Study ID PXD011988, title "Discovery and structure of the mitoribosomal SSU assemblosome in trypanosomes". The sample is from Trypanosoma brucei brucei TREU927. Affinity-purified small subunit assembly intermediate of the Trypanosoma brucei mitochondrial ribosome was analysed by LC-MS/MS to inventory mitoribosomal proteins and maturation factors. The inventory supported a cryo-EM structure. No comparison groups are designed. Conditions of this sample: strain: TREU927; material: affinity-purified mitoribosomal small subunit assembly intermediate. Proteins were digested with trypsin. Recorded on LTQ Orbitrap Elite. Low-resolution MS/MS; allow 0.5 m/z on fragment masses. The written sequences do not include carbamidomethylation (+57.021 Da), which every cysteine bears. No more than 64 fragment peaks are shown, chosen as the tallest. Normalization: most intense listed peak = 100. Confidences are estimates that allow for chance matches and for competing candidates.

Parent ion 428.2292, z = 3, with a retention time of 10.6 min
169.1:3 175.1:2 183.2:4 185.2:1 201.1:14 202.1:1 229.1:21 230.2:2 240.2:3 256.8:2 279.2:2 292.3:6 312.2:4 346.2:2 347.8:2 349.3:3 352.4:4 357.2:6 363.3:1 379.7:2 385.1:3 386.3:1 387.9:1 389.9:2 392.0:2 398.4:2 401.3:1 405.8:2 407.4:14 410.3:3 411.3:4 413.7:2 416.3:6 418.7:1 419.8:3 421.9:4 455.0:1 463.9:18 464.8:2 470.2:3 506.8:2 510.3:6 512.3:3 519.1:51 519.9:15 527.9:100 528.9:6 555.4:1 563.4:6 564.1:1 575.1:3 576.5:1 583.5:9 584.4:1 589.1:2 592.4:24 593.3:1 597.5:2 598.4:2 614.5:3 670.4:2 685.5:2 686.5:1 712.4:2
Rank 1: VEQLTEATVHR
P(correct): 0.99
PTMs: none
Backbone bonds with an ion: 9 of 10
From protein: Uncharacterized protein (Tb10.26.1000, Q389N4)
Protein's organism: Trypanosoma brucei
Measured neutral mass: 1281.666 Da
Ion assignments: 527.9 (y9++) | 519.1 (y9-H2O++) | 592.4 (y10++) | 229.1 (b2+) | 463.9 (y8++) | 201.1 (a2+) | 407.4 (y7++) | 583.5 (y5+ or y10-H2O++) | 357.2 (b3+) | 292.3 (y5++) | 312.2 (y2+) | 411.3 (y3+) | 512.3 (y4+) | 175.1 (y1+)